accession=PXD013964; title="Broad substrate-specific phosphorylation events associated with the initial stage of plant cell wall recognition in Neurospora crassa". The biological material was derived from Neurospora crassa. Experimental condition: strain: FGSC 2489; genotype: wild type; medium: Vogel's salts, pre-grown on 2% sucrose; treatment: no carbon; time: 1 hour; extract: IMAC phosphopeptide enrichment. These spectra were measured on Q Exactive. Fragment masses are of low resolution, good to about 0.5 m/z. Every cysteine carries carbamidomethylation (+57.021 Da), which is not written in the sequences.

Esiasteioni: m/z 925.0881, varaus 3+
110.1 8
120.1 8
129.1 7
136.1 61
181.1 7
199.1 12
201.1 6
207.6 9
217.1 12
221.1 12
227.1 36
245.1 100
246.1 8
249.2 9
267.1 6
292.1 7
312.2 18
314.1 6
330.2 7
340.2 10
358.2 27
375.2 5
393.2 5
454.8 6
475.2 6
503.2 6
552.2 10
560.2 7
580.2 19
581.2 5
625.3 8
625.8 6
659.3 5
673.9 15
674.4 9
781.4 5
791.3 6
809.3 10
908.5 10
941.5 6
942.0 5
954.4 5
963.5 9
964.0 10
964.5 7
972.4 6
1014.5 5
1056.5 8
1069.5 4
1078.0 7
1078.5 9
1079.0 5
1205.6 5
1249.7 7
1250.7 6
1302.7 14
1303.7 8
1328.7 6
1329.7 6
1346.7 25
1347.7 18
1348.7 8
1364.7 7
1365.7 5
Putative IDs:
- EDIYGATPTDEHPPPFPPRPTS(ph)SGK (45%)
- EDIYGATPTDEHPPPFPPRPTSS(ph)GK (40%)
- EDIYGATPTDEHPPPFPPRPT(ph)SSGK (15%)
The fragments leave the site open.
Neutral mass: 2772.242 Da
Matched peaks, taking the likeliest candidate: b2 = 245.1; imm. Y = 136.1; b2-H2O = 227.1; b3 = 358.2; y13-H3PO4 = 1346.7; y13-H3PO4^2+ = 673.9; a2 = 217.1; y17^2+ = 964.0; y9-H3PO4 = 908.5; b3-H2O = 340.2; y18-H3PO4^2+ = 963.5; y12^2+ = 674.4; y12-H3PO4^2+ = 625.3; imm. H = 110.1; imm. F = 120.1; b5-H2O = 560.2; y12-H3PO4 = 1249.7; a3 = 330.2; y21-H3PO4^2+ = 1078.0; y1-H2O = 129.1; b18-H2O^2+ = 972.4; y14^2+ = 791.3; b4-H2O = 503.2; y9-H3PO4^2+ = 454.8